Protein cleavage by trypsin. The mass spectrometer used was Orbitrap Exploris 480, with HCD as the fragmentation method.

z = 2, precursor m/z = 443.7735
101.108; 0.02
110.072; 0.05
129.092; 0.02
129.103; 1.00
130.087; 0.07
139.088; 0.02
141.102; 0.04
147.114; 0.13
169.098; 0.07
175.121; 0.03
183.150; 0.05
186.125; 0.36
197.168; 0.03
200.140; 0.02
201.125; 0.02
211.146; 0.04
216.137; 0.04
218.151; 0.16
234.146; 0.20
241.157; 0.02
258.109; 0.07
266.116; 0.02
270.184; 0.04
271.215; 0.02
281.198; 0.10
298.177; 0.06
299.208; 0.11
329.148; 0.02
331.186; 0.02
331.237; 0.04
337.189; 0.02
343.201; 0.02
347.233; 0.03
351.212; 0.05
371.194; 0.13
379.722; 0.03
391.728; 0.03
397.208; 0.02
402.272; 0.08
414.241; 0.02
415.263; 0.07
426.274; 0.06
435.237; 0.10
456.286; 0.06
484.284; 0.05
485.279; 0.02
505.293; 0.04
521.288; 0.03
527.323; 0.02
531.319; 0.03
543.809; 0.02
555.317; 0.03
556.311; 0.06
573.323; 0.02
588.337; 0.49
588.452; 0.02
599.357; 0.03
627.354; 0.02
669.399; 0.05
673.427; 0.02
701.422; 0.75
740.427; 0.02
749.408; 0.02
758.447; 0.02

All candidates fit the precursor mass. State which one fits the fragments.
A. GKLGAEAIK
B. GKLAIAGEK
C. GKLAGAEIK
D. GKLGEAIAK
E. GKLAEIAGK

D, sequence GKLGEAIAK. Matched b and y fragment ions: 12 for A, 8 for B, 9 for C, 15 for D and 8 for E.

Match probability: 99%
Interpreted peaks:
| m/z | ion |
|---|---|
| 101.108 | imm(K) |
| 129.103 | y1-H2O |
| 130.087 | y1-NH3 |
| 147.114 | y1 |
| 169.098 | b2-NH3 |
| 186.125 | b2 |
| 200.140 | y2-H2O |
| 201.125 | y2-NH3 |
| 218.151 | y2 |
| 258.109 | internal GEA |
| 271.215 | a3 |
| 281.198 | b3-H2O |
| 299.208 | b3 |
| 331.237 | y3 |
| 351.212 | y7^2+ |
| 371.194 | internal LGEA |
| 402.272 | y4 |
| 415.263 | y8^2+ |
| 485.279 | b5 |
| 531.319 | y5 |
| 556.311 | b6 |
| 588.337 | y6 |
| 669.399 | b7 |
| 701.422 | y7 |
| 740.427 | b8 |